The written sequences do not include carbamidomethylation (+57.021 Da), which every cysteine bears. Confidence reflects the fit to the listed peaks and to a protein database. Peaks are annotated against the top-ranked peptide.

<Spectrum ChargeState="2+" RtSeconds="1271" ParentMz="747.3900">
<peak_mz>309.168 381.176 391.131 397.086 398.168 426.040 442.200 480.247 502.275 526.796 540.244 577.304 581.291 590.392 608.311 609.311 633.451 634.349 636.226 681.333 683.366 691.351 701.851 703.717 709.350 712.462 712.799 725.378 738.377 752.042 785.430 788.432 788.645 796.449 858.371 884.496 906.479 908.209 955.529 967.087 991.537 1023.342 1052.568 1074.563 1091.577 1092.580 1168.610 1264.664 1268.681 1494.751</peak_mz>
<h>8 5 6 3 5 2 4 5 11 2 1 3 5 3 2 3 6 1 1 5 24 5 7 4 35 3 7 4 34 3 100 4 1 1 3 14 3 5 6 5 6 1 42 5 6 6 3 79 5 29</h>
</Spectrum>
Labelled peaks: int PDPA = 381.176 | b(5) = 442.200 | int PDPAV = 480.247 | y(5) = 502.275 | y(11)++ = 526.796 | y(14)++ = 683.366 | b(8)-H2O = 691.351 | b(8) = 709.350 | parent-H2O++ = 738.377 | y(8) = 785.430 | y(9) = 884.496 | y(10) = 955.529 | y(11) = 1052.568 | b(12) = 1091.577 | b(12) 13C = 1092.580 | y(13) = 1264.664
Peptide: GATPDPAVPVSVGGNR
Probability correct: 99%
Monoisotopic mass: 1492.7634 Da; Intensity explained: 71%; Bond coverage: 8 of 15

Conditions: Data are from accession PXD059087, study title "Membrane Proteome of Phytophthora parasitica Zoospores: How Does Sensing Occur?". Sampled organism(s): Phytophthora nicotianae. Conditions of this sample: material: zoospore cell body membrane fraction; time: zoospore stage; medium: V8 liquid medium, then 2% water agar for 7 days, zoospores released in water; extract: membrane-enriched (Mem-PER), SDS-PAGE gel band in-gel tryptic digest. The digestion used trypsin. Note that the instrument was timsTOF Pro.